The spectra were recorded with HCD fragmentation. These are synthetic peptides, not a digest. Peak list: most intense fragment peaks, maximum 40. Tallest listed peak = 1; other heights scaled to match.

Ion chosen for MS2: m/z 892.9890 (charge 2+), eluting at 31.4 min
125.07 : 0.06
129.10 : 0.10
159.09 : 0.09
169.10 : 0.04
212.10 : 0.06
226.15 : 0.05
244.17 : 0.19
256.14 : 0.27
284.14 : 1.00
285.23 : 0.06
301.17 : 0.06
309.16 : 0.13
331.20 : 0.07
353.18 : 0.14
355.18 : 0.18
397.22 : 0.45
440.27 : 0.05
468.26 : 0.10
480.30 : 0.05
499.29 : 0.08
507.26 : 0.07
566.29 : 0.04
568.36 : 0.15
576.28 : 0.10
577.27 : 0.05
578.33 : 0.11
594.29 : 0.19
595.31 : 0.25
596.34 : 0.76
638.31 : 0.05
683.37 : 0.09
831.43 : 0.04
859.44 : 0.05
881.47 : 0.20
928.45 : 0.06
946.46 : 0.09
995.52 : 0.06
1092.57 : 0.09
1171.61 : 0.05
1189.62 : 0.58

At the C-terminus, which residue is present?
K = lysine.

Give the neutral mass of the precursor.
Take the m/z, subtract 1.00728, multiply what remains by 2, and you get 1783.963 Da.

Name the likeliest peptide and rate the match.
KAPWIPPNPTSPPASPK (confidence 99%)

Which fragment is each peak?
244.17  y2
331.20  y3
499.29  y5
596.34  y6
683.37  y7
881.47  y9
995.52  y10
1092.57  y11
129.10  y1-H2O
226.15  y2-H2O
169.10  int AP
212.10  int PN
256.14  int PW-CO
284.14  int PW
309.16  int PPN
353.18  int SPPA
355.18  int APW
397.22  int PWI
468.26  int APWI
507.26  int PPNPT
594.29  int PPNPTS
159.09  Imm-W

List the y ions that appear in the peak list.
y2, y3, y5, y6, y7, y9, y10 and y11.

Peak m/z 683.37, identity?
That peak, m/z 683.37, is y7: the last 7 residues (SPPASPK), charge 1+.

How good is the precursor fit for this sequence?
A theoretical m/z of 892.9883 puts the error at +0.8 ppm.